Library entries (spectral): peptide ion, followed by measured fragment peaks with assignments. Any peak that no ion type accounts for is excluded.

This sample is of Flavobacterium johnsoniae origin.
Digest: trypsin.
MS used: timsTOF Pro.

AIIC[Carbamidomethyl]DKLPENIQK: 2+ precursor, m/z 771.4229
258.143(1) <y2-17>
341.144(1) <int. PEN>
388.262(1) <y3>
502.305(1) <y4>
517.247(2) <int. IC[Carbamidomethyl]DK>
622.821(4) <y10^2>
701.369(4) <b6>
728.390(14) <y6>
735.903(1) <y12^2>
762.410(1) <p-18^2>
814.447(11) <b7>
841.481(3) <y7>
969.578(1) <y8>
1084.609(2) <y9>
1154.587(1) <b10>
1244.636(7) <y10>
1357.720(9) <y11>
1541.835(100) <p>
Confidence: confident

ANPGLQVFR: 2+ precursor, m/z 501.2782
299.169(6) <int. GLQ>
305.159(6) <y2-17>
323.131(9) <b4-17>
340.166(7) <b4>
408.739(15) <y7^2>
421.264(15) <y3>
453.242(4) <b5>
549.310(50) <y4>
662.391(11) <y5>
719.417(59) <y6>
816.471(100) <y7>
Confidence: confident

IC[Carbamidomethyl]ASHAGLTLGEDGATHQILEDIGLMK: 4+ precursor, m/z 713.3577
349.156(10) <b7^2>
367.172(10) <int. THQ>
391.238(15) <y3>
447.219(26) <b9-18^2>
456.230(12) <b9^2>
456.731(13) <b9^2 iso1>
561.347(18) <y5>
607.291(15) <b18^3>
676.371(12) <y6>
697.309(12) <b7>
810.386(32) <b8>
820.908(12) <y15^2>
859.754(10) <y25^3>
883.446(27) <a9>
893.433(19) <b9-18>
911.430(15) <b9>
913.949(100) <y17^2>
918.493(27) <y8>
970.499(16) <y18^2>
1012.503(9) <y19-17^2>
1024.533(11) <b10>
1525.802(39) <y14>
1808.883(29) <y17-18>
2041.036(26) <y19>
2737.327(63) <y26>
Confidence: confident